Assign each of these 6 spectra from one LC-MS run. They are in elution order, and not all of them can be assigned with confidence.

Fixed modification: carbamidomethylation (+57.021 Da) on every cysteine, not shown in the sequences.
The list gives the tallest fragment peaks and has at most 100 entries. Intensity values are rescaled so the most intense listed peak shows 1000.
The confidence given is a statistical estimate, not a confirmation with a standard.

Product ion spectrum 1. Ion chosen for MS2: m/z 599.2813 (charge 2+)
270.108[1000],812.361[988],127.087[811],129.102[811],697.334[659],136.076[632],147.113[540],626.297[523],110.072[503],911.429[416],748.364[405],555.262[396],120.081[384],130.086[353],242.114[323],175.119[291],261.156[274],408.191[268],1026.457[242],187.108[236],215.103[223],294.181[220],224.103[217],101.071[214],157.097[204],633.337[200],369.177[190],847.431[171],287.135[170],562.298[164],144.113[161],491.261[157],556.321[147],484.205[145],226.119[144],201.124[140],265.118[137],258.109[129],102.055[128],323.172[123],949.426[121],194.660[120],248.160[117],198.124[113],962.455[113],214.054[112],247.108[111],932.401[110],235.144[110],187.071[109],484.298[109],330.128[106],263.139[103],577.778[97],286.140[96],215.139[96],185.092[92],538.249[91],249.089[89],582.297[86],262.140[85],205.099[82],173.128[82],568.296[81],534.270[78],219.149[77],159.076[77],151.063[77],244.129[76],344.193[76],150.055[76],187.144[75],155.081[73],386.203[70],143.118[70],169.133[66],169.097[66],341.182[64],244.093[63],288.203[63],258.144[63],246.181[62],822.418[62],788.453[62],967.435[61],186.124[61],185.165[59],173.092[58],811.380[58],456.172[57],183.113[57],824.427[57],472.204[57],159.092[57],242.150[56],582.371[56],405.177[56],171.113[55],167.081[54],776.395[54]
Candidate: (+43.01)-KDVDAAYMNK
Match confidence: 0.99
Other candidates: none found
Mods: carbamylation on the N-terminus | Elemental formula: C50H80N14O18S | Precursor error: -1.3 ppm | Explained intensity: 44% | Cleavages seen: 8 of 9
What each peak is: 129.102 [y1-H2O]; 130.086 [y1-NH3]; 136.076 [imm Y]; 144.113 [a1]; 147.113 [y1]; 244.129 [y2-NH3]; 258.109 [internal DAA]; 261.156 [y2]; 270.108 [b2-NH3]; 286.140 [internal VDA]; 287.135 [b2]; 330.128 [internal DVD]; 369.177 [b3-NH3]; 386.203 [b3]; 484.205 [b4-NH3]; 555.262 [y4]; 626.297 [y5]; 697.334 [y6]; 812.361 [y7]; 911.429 [y8]; 1026.457 [y9]

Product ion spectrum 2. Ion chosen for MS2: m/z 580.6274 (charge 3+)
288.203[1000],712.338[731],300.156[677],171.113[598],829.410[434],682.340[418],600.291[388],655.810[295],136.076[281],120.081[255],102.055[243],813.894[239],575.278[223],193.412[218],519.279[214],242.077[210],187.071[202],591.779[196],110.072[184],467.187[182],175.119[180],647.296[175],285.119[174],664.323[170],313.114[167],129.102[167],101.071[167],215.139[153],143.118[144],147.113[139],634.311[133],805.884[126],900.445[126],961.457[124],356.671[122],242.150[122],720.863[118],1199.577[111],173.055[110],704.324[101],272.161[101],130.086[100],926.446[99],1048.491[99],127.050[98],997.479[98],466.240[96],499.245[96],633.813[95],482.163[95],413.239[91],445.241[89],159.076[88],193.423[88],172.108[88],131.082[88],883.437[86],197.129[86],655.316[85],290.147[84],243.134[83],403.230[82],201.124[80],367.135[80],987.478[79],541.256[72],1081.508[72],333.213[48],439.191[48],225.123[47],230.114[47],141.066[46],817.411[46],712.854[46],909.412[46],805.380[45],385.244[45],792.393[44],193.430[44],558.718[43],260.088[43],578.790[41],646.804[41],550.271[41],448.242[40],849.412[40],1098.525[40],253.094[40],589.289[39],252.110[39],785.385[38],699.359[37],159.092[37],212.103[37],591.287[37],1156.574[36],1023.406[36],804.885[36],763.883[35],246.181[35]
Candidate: LGELQTTAGR(+0.98)HGDDLR
Match confidence: 0.99
Other candidates: none found
Mods: citrullination on R10 | Elemental formula: C71H118N24O27 | Precursor error: +0.3 ppm | Explained intensity: 56% | Cleavages seen: 13 of 15
What each peak is: 101.071 [imm Q]; 102.055 [imm E]; 110.072 [imm H]; 143.118 [a2]; 159.076 [internal GE-CO]; 171.113 [b2]; 173.055 [internal GD]; 175.119 [y1]; 187.071 [internal GE]; 212.103 [internal QT-H2O]; 215.139 [internal EL-CO]; 225.123 [internal EL-H2O]; 230.114 [internal QT]; 242.150 [internal LQ]; 243.134 [internal EL]; 272.161 [a3]; 288.203 [y2]; 300.156 [b3]; 356.671 [y6++]; 385.244 [a4]; 403.230 [y3]; 413.239 [b4]; 499.245 [y9++]; 541.256 [y10-NH3++]; 575.278 [y5]; 591.287 [y11-H2O++]; 591.779 [y11-NH3++]; 600.291 [y11++]; 655.316 [y12-H2O++]; 655.810 [y12-NH3++]; 664.323 [y12++]; 712.338 [y6]; 720.863 [y13++]; 785.385 [y14++]; 804.885 [y15-H2O++]; 805.380 [y15-NH3++]; 813.894 [y15++]; 909.412 [y8-NH3]; 926.446 [y8]; 997.479 [y9]; 1081.508 [y10-NH3]; 1098.525 [y10]; 1199.577 [y11]

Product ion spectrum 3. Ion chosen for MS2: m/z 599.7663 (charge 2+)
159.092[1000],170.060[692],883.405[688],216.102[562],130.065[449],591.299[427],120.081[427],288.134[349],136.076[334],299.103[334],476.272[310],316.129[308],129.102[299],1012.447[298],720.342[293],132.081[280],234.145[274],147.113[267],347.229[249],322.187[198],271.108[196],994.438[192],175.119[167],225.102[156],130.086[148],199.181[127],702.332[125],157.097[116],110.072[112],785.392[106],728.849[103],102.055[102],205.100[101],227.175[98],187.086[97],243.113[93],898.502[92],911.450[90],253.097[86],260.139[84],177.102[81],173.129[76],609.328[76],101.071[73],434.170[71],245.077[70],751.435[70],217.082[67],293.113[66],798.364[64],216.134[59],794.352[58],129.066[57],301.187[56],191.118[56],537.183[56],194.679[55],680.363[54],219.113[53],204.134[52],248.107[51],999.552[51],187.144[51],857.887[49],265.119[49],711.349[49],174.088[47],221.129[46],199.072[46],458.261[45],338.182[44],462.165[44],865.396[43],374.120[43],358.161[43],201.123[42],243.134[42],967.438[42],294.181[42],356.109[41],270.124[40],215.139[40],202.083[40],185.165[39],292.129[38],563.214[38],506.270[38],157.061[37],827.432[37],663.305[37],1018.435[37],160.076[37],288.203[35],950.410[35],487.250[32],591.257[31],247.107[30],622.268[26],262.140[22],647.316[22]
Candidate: WEYEN(+0.98)ELSK
Match confidence: 0.99
Other candidates: none found
Mods: deamidation on N5 | Elemental formula: C54H75N11O20 | Precursor error: -0.8 ppm | Explained intensity: 49% | Cleavages seen: 8 of 8
What each peak is: 102.055 [imm E]; 129.102 [y1-H2O]; 130.086 [y1-NH3]; 136.076 [imm Y]; 147.113 [y1]; 159.092 [imm W]; 173.129 [internal LS-CO]; 201.123 [internal LS]; 215.139 [internal EL-CO]; 216.134 [y2-H2O]; 217.082 [internal EN(+0.98)-CO]; 234.145 [y2]; 243.134 [internal EL]; 245.077 [internal EN(+0.98)]; 265.119 [internal EY-CO]; 288.134 [a2]; 293.113 [internal EY]; 316.129 [b2]; 347.229 [y3]; 356.109 [internal EN(+0.98)E-H2O]; 358.161 [internal N(+0.98)EL]; 374.120 [internal EN(+0.98)E]; 458.261 [y4-H2O]; 476.272 [y4]; 537.183 [internal EYEN(+0.98)]; 591.257 [precursor-NH3++]; 591.299 [y5]; 702.332 [y6-H2O]; 720.342 [y6]; 865.396 [y7-H2O]; 883.405 [y7]; 994.438 [y8-H2O]; 1012.447 [y8]

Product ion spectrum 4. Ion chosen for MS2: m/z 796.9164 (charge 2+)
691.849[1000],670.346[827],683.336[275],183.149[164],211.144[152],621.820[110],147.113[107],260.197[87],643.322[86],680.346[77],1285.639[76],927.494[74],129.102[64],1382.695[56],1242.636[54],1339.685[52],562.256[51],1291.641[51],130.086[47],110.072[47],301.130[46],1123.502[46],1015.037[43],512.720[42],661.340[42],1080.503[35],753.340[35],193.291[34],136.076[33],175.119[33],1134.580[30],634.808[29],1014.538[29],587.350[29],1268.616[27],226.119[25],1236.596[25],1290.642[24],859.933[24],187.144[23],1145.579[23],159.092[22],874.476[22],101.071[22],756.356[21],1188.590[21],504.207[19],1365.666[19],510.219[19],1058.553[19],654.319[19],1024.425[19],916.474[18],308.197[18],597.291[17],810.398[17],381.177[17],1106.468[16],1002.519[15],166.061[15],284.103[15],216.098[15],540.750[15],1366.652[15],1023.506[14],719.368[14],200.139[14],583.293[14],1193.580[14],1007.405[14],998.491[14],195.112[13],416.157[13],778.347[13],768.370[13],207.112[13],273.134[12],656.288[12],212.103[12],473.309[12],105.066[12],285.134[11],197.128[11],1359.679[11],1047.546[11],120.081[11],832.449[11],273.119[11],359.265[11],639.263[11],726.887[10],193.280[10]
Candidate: PLPPGEEERN(+0.98)NVLK
Match confidence: 0.95
Other candidates: none found
Mods: deamidation on N10 | Elemental formula: C69H113N19O24 | Precursor error: -1.5 ppm | Explained intensity: 48% | Cleavages seen: 8 of 13
What each peak is: 129.102 [y1-H2O]; 130.086 [y1-NH3]; 147.113 [y1]; 183.149 [a2]; 195.112 [internal PP]; 211.144 [b2]; 260.197 [y2]; 308.197 [b3]; 359.265 [y3]; 381.177 [internal PPGE]; 473.309 [y4]; 510.219 [internal PPGEE]; 634.808 [y11-NH3++]; 639.263 [internal PPGEEE]; 643.322 [y11++]; 683.336 [y12-NH3++]; 691.849 [y12++]; 1002.519 [y8]; 1188.590 [y10]; 1268.616 [y11-NH3]; 1285.639 [y11]; 1365.666 [y12-NH3]; 1382.695 [y12]

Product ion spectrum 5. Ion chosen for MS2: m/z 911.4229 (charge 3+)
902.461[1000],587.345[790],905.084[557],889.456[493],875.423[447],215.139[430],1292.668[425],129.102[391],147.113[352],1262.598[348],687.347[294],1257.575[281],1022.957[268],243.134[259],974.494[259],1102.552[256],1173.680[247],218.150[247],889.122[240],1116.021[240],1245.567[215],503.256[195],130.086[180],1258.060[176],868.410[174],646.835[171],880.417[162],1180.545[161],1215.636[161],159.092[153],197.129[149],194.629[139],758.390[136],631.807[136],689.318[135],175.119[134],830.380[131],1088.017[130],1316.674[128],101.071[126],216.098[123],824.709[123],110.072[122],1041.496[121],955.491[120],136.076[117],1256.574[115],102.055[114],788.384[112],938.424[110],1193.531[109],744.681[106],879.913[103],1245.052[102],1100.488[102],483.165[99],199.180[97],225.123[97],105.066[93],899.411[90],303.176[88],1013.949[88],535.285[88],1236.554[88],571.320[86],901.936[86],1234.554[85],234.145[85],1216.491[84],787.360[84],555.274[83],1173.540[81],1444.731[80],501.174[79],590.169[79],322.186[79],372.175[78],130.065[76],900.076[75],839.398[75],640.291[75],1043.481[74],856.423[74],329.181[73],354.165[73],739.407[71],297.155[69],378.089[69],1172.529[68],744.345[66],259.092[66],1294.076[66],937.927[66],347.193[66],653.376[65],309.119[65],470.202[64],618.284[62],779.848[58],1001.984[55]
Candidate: ELEEGGNKDEDVSRPYPEPGWEAK with an M+1 precursor
Match confidence: 0.90
Other candidates: none found
Mods: none | Elemental formula: C118H175N31O44 | Explained intensity: 36% | Cleavages seen: 12 of 23
What each peak is: 102.055 [a1]; 129.102 [y1-H2O]; 130.086 [y1-NH3]; 136.076 [imm Y]; 147.113 [y1]; 159.092 [imm W]; 215.139 [a2]; 218.150 [y2]; 225.123 [b2-H2O]; 243.134 [b2]; 329.181 [y3-H2O]; 347.193 [y3]; 354.165 [b3-H2O]; 372.175 [b3]; 470.202 [internal EPGW]; 687.347 [y6]; 758.390 [y13++]; 779.848 [b14++]; 787.360 [y21+++]; 830.380 [y22+++]; 839.398 [b8-H2O]; 880.417 [y15++]; 905.084 [precursor-H2O+++]; 937.927 [y16++]; 938.424 [y16++ M+1]; 1001.984 [y17++]; 1013.949 [b18-H2O++]; 1022.957 [b18++]; 1116.021 [y20++]; 1173.540 [y10]; 1180.545 [y21++]; 1216.491 [b11]; 1236.554 [y22-NH3++]; 1245.052 [y22++]; 1257.575 [b22++]

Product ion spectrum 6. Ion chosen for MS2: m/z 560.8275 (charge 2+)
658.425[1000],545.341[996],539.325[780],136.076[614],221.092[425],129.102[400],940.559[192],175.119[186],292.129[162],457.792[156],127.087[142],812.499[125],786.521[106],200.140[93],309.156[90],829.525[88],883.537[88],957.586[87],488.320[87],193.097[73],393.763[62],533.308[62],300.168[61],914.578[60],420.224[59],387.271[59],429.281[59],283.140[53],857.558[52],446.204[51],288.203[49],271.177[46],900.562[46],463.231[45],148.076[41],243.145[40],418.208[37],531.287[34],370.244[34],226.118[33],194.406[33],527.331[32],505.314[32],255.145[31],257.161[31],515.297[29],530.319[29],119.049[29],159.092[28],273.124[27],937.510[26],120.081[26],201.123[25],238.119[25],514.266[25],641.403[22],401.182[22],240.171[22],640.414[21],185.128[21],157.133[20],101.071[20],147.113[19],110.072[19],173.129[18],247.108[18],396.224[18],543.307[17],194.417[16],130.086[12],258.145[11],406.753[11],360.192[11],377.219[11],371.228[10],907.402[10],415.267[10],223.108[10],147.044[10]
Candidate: (+43.01)-YGAKLGTVIR
Match confidence: 0.50
Other candidates: YGAK(+43.01)LGTVIR, 0.50
The peaks do not settle the modification site.
What each peak is (top candidate): 136.076 [imm Y]; 173.129 [internal TV-CO]; 175.119 [y1]; 200.140 [internal AK]; 201.123 [internal TV]; 257.161 [internal GAK]; 258.145 [internal GTV]; 271.177 [y2-NH3]; 288.203 [y2]; 370.244 [y3-NH3]; 371.228 [internal LGTV]; 387.271 [y3]; 393.763 [y7++]; 429.281 [y8++]; 446.204 [b4-NH3]; 457.792 [y9++]; 463.231 [b4]; 488.320 [y4]; 527.331 [y5-H2O]; 545.341 [y5]; 640.414 [y6-H2O]; 641.403 [y6-NH3]; 658.425 [y6]; 786.521 [y7]; 857.558 [y8]; 914.578 [y9]

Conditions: The origin of the sample is Homo sapiens. Conditions of this sample: material: saliva; clinical group: healthy; fraction: 1. The enzyme used for digestion was trypsin. Fragmentation = HCD.